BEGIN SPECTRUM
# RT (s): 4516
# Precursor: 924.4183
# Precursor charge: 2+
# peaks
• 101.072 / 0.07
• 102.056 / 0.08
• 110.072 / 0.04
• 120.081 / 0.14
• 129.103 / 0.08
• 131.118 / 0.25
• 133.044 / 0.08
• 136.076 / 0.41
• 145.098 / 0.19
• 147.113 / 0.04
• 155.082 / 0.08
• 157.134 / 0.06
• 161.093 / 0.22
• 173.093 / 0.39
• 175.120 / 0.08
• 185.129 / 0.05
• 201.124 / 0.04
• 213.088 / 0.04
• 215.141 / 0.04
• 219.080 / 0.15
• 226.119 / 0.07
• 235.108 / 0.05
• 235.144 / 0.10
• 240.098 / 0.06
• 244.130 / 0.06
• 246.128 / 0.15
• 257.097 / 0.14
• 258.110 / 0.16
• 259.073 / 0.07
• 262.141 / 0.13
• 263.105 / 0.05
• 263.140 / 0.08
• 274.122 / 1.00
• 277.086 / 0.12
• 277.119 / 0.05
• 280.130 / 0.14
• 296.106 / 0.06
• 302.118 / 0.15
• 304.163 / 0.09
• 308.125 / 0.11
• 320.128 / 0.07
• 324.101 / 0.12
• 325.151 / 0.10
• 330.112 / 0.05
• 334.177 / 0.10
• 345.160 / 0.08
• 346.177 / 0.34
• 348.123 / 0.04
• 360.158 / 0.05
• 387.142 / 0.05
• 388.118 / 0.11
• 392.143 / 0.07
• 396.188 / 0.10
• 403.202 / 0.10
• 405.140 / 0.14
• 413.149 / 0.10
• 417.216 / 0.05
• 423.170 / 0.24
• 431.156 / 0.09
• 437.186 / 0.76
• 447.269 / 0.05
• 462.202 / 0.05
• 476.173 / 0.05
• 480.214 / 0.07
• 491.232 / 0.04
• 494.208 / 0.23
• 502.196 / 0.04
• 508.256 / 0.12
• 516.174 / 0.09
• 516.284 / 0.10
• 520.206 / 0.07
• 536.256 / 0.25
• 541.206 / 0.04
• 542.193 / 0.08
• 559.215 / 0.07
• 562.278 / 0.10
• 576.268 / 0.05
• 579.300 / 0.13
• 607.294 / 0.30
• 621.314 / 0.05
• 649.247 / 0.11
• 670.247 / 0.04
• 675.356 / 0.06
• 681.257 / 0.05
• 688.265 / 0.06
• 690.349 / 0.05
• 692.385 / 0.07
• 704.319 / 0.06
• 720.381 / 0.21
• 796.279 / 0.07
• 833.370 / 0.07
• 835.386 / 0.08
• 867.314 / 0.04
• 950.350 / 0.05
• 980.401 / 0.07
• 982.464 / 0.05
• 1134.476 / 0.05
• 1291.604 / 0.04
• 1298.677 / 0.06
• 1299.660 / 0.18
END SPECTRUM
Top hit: LC(+57.02)YVALDFEQEM(+15.99)ATAA
Confidence: firm
Other possibilities: none found
Elemental formula: C80H122N18O28S2; Calculated monoisotopic mass: 1846.8117 Da; Precursor error: +5.6 ppm; Backbone bonds with an ion: 9 of 15; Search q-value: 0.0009; Termini: one end was not made by the enzyme
Marked peaks:
101.07 → Imm-Q
102.06 → Imm-E
120.08 → Imm-F
133.04 → Imm-C(cam)
136.08 → Imm-Y
161.09 → y2
244.13 → y3-H2O
246.13 → a2
262.14 → y3
274.12 → b2
302.12 → internal M(+15.99)AT-H2O
320.13 → internal M(+15.99)AT
330.11 → internal EM(+15.99)A-H2O
334.18 → internal YVA
348.12 → internal EM(+15.99)A
392.14 → internal DFE
423.17 → internal C(+57.02)YV
437.19 → b3
462.20 → y5-H2O
480.21 → y5
494.21 → internal C(+57.02)YVA
508.26 → a4
520.21 → internal DFEQ
536.26 → b4
579.30 → a5
607.29 → b5
692.39 → a6
720.38 → b6
982.46 → b8

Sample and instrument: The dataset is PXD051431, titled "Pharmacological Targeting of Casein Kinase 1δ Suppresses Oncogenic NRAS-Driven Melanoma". The sample is from Homo sapiens. Proteins were cut into peptides with trypsin. These are HCD spectra acquired on Q Exactive.